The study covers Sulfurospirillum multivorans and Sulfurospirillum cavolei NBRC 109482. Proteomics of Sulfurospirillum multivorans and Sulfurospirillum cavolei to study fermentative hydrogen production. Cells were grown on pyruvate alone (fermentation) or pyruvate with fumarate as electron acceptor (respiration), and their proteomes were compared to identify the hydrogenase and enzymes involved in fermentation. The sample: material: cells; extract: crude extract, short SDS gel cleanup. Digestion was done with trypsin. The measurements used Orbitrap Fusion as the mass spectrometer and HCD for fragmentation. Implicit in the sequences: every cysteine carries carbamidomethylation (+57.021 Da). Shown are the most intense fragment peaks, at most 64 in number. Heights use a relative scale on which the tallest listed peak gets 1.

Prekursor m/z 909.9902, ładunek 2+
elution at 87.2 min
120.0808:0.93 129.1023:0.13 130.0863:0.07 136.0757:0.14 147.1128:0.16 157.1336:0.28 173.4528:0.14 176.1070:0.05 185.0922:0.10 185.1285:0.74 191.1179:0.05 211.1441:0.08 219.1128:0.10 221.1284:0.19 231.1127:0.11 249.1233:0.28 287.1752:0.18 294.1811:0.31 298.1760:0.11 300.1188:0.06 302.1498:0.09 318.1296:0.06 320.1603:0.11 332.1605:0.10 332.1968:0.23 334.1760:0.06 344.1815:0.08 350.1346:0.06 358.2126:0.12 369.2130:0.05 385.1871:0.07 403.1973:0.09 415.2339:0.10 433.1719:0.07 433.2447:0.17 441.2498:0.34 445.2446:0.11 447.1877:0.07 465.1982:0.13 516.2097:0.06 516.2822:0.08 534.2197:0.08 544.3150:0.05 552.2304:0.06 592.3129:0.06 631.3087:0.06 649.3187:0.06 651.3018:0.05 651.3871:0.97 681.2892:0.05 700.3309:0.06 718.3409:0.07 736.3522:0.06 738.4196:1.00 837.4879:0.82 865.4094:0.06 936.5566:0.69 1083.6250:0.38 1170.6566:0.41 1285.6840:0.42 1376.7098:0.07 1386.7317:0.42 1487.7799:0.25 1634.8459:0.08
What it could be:
1) IAFTTDSFVVSPLFFK (0.99)
Modifications: none | Error: +3.0 ppm
Marked peaks:
120.0808:0.93 [immonium F] 129.1023:0.13 [y1-H2O] 130.0863:0.07 [y1-NH3] 136.0757:0.14 [?] 147.1128:0.16 [y1] 157.1336:0.28 [a2] 173.4528:0.14 [?] 176.1070:0.05 [?] 185.0922:0.10 [SP internal] 185.1285:0.74 [b2] 191.1179:0.05 [AF-CO internal] 211.1441:0.08 [PL internal] 219.1128:0.10 [AF internal] 221.1284:0.19 [FT-CO internal] 231.1127:0.11 [FT-H2O internal] 249.1233:0.28 [FT internal] 287.1752:0.18 [?] 294.1811:0.31 [y2] 298.1760:0.11 [SPL internal] 300.1188:0.06 [TTD-H2O internal] 302.1498:0.09 [AFT-H2O internal] 318.1296:0.06 [TTD internal] 320.1603:0.11 [AFT internal] 332.1605:0.10 [?] 332.1968:0.23 [b3] 334.1760:0.06 [SFV internal] 344.1815:0.08 [?] 350.1346:0.06 [DSF internal] 358.2126:0.12 [PLF internal] 369.2130:0.05 [?] 385.1871:0.07 [?] 403.1973:0.09 [?] 415.2339:0.10 [b4-H2O] 433.1719:0.07 [?] 433.2447:0.17 [b4] 441.2498:0.34 [y3] 445.2446:0.11 [SPLF internal] 447.1877:0.07 [?] 465.1982:0.13 [FTTD internal] 516.2097:0.06 [?] 516.2822:0.08 [b5-H2O] 534.2197:0.08 [?] 544.3150:0.05 [?] 552.2304:0.06 [?] 592.3129:0.06 [?] 631.3087:0.06 [b6-H2O] 649.3187:0.06 [b6] 651.3018:0.05 [?] 651.3871:0.97 [y5] 681.2892:0.05 [?] 700.3309:0.06 [?] 718.3409:0.07 [b7-H2O] 736.3522:0.06 [b7] 738.4196:1.00 [y6] 837.4879:0.82 [y7] 865.4094:0.06 [b8-H2O] 936.5566:0.69 [y8] 1083.6250:0.38 [y9] 1170.6566:0.41 [y10] 1285.6840:0.42 [y11] 1376.7098:0.07 [?] 1386.7317:0.42 [y12] 1487.7799:0.25 [y13] 1634.8459:0.08 [y14]